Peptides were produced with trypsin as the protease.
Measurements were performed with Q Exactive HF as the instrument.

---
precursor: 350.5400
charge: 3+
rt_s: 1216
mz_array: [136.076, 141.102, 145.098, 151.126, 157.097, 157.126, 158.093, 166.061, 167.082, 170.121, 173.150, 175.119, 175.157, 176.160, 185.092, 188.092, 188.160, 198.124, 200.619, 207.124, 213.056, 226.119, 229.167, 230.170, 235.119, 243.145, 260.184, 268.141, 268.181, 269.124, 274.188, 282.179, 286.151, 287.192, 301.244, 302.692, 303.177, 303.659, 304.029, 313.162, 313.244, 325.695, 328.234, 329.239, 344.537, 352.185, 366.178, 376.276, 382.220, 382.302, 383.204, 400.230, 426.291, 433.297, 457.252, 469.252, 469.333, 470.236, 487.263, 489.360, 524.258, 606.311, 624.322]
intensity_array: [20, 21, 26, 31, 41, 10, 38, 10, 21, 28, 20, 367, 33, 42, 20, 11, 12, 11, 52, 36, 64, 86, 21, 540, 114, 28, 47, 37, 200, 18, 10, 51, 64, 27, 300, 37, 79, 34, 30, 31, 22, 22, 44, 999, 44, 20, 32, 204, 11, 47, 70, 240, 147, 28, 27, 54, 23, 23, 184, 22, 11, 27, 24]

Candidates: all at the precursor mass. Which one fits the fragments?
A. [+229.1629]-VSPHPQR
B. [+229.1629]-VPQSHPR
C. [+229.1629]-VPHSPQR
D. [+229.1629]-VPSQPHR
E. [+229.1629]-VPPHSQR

Pick C, [+229.1629]-VPHSPQR. Tally of matched b and y ions: 6 for A, 4 for B, 10 for C, 4 for D and 5 for E.

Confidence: 0.99
Fragment annotation:
175.119 → y(1)
303.177 → y(2)
400.230 → y(3)
200.619 → y(3)^2
487.263 → y(4)
624.322 → y(5)
329.239 → b(1)
426.291 → b(2)
282.179 → b(3)^2
325.695 → b(4)^2
158.093 → y(1)-NH3
286.151 → y(2)-NH3
382.220 → y(3)-H2O
383.204 → y(3)-NH3
469.252 → y(4)-H2O
470.236 → y(4)-NH3
606.311 → y(5)-H2O
303.659 → y(5)-H2O^2
352.185 → y(6)-H2O^2
301.244 → a(1)
344.537 → p-H2O^3
157.097 → internal SP-CO
167.082 → internal SP-H2O
185.092 → internal SP
198.124 → internal PQ-CO
207.124 → internal PH-CO
226.119 → internal PQ
235.119 → internal PH
230.170 → whole tag